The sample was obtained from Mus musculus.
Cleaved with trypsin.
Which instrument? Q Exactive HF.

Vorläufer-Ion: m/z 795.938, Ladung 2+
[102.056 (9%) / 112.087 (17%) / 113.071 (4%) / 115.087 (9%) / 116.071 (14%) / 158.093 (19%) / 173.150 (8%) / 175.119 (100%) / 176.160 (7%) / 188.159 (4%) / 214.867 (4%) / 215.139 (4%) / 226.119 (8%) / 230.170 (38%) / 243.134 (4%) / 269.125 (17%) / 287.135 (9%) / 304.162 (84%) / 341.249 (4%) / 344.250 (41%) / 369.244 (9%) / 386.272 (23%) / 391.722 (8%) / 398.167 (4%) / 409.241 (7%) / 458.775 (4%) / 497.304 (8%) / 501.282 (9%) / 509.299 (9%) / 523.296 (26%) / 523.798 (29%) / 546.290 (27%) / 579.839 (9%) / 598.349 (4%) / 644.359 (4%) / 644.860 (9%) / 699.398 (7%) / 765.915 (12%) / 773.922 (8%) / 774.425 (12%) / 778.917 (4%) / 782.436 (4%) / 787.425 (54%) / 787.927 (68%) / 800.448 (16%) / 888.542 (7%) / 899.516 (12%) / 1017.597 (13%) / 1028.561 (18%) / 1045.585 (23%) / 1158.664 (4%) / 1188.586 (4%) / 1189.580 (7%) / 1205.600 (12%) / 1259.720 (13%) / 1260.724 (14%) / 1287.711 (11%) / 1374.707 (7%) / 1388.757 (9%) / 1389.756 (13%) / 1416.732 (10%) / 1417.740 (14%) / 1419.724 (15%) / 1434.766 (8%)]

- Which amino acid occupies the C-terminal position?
  R = arginine.

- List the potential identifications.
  {"[+229.1629]-RQTTTVELEER": "99%"}

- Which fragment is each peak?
  - Imm-E, 102.056
- Imm-R-NH3, 112.087
- y1-NH3, 158.093
- y1, 175.119
- internal-EL-CO, 215.139
- tag ion, 230.170
- internal-EL, 243.134
- y2-NH3, 287.135
- y2, 304.162
- b1, 386.272
- b5²⁺, 409.241
- b6²⁺, 458.775
- b2-NH3, 497.304
- b7²⁺, 523.296
- b7²⁺ M+1, 523.798
- y4, 546.290
- b8²⁺, 579.839
- b3-NH3, 598.349
- b9²⁺, 644.359
- b4-NH3, 699.398
- parent-NH3²⁺, 787.425
- parent-NH3²⁺ M+1, 787.927
- b5-NH3, 800.448
- b6-NH3, 899.516
- b7-NH3, 1028.561
- b7, 1045.585
- b8, 1158.664
- y10-NH3, 1188.586
- y10, 1205.600
- a9, 1259.720
- a9 M+1, 1260.724
- b9, 1287.711

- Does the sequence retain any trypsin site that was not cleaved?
  1; cleavage was missed after R1.

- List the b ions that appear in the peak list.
  b1, b5, b6, b7, b8 and b9.

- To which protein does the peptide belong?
  Myomesin-3 (Myom3, A2ABU4), residues 87 to 97.